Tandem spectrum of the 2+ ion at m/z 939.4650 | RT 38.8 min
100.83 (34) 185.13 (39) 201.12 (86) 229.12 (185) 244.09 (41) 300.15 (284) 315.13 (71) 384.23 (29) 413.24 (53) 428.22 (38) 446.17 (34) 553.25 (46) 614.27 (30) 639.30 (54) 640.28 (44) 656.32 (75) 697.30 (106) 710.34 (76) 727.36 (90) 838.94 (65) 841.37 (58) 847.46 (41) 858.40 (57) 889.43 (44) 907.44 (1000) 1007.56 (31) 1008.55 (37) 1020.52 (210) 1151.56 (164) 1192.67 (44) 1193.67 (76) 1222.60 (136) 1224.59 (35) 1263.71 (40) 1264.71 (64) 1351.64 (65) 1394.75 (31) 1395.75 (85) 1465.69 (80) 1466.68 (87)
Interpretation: DLALNEAMIPLGSC(pam)TMK (favoured)
Marked peaks: 185.13: internal-LA; 201.12: a2+; 229.12: b2+; 244.09: internal-NE; 300.15: b3+; 315.13: internal-NEA; 413.24: b4+; 428.22: internal-ALNE; 446.17: internal-NEAM; 553.25: y4+; 639.30: b6-NH3+; 640.28: y5+; 656.32: b6+; 697.30: y6+; 710.34: b7-NH3+; 727.36: b7+; 841.37: b8-NH3+; 858.40: b8+; 889.43: y8-H2O+; 907.44: y8+; 1020.52: y9+; 1151.56: y10+; 1222.60: y11+; 1351.64: y12+; 1465.69: y13+

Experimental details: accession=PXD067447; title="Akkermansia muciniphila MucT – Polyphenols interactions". The biological material was derived from Akkermansia muciniphila ATCC BAA-835. Sample conditions: strain: MucT (ATCC BAA-835); material: cells; medium: basal medium; treatment: vehicle control; time: 21 h. Proteolytic enzyme: trypsin. Acquisition: HCD on Orbitrap Exploris 480.